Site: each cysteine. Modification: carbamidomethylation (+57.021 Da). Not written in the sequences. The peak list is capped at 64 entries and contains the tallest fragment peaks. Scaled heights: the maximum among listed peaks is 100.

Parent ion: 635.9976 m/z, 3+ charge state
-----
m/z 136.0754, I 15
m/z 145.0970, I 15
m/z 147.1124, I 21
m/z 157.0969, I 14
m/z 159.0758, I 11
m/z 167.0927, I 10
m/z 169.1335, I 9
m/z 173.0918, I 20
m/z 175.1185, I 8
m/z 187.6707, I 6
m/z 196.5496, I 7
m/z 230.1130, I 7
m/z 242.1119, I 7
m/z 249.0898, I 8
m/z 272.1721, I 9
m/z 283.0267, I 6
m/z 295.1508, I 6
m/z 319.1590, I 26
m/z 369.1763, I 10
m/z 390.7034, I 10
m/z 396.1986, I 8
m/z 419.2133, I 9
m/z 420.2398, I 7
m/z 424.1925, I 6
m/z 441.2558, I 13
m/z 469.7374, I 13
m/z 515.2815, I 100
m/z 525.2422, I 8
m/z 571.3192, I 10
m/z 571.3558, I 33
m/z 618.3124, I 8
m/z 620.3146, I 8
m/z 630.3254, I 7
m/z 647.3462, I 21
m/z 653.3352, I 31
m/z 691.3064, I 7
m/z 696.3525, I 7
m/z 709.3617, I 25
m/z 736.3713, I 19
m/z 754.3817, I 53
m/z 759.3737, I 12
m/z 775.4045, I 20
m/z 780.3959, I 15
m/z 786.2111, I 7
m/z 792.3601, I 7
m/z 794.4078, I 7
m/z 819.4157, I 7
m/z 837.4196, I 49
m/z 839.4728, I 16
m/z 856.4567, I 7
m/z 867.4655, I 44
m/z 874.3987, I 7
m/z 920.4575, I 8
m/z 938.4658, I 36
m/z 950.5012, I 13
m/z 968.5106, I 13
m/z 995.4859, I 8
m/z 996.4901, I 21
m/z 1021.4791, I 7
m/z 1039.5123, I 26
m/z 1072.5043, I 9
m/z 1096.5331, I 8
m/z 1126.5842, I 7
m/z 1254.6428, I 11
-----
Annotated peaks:
  515.28 y5
  754.38 b7
  837.42 y9
  867.47 b8
  938.47 y10
  653.34 b6
  319.16 y3
  1039.51 y11
  709.36 y7
  147.11 y1
  736.37 b7-H2O
  839.47 a8
  780.40 y8
  157.10 b2
  950.50 b9-H2O
  968.51 b9
  469.74 y10++
  441.26 b4
  159.08 TG internal
  1254.64 b13
  369.18 PVGD internal
  390.70 y8++
  419.21 y9++
  920.46 y10-H2O
  1126.58 b11
  794.41 b16++
  230.11 TGA internal
  630.33 p-NH3+++
  696.35 b14++
  819.42 y9-H2O
Plausible peptides:
1) GVQRPDTLTTGAGHPVGDK - 99%
Mods: none
Theoretical neutral mass: 1904.9704 Da
Backbone bonds with an ion: 13 of 18
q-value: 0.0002
Measured neutral mass: 1904.971 Da

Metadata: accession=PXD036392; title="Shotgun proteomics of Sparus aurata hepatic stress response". The sample was obtained from Sparus aurata. Digest: trypsin. MS instrument: Q Exactive.